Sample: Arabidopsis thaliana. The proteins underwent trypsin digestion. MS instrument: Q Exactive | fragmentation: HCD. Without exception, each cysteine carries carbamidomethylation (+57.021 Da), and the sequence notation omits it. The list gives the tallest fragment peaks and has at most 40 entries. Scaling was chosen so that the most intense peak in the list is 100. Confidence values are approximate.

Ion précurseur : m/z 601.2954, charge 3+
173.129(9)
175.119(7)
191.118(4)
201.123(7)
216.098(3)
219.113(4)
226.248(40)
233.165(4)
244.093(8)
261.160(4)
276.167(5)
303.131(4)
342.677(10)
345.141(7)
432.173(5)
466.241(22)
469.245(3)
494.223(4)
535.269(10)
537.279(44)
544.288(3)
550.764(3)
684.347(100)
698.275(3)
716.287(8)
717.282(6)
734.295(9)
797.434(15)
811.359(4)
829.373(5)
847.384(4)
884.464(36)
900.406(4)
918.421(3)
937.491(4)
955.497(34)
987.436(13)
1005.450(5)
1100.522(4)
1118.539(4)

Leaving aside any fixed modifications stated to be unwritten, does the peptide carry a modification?
Yes, this peptide has oxidation to kynurenine on W15.

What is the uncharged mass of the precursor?
Neutral mass = 3 × (m/z − 1.00728) = 1800.864 Da.

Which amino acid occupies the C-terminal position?
Arginine, R.

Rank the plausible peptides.
GGETSTNSIASIFAW(+3.99)TR - 90%

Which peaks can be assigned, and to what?
173.129 is SI-CO internal; 175.119 is y1; 191.118 is FA-CO internal; 201.123 is SI internal; 216.098 is a3; 219.113 is FA internal; 233.165 is IF-CO internal; 244.093 is b3; 261.160 is IF internal; 276.167 is y2; 303.131 is STN internal; 342.677 is y5^2; 345.141 is b4; 432.173 is b5; 466.241 is y3; 469.245 is y8-H2O^2; 537.279 is y4; 684.347 is y5; 716.287 is b8-H2O; 734.295 is b8; 797.434 is y6; 829.373 is b9-H2O; 847.384 is b9; 884.464 is y7; 900.406 is b10-H2O; 918.421 is b10; 937.491 is y8-H2O; 955.497 is y8; 987.436 is b11-H2O; 1005.450 is b11; 1100.522 is b12-H2O; 1118.539 is b12

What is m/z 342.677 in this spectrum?
m/z 342.677 is identified as y5^2, representing the last 5 residues (FAWTR), charge 2+.

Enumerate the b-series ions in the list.
b3, b4, b5, b8, b9, b10, b11 and b12.

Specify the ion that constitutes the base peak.
The annotation at m/z 684.347 is y5, which stands for the last 5 residues (FAWTR), charge 1+.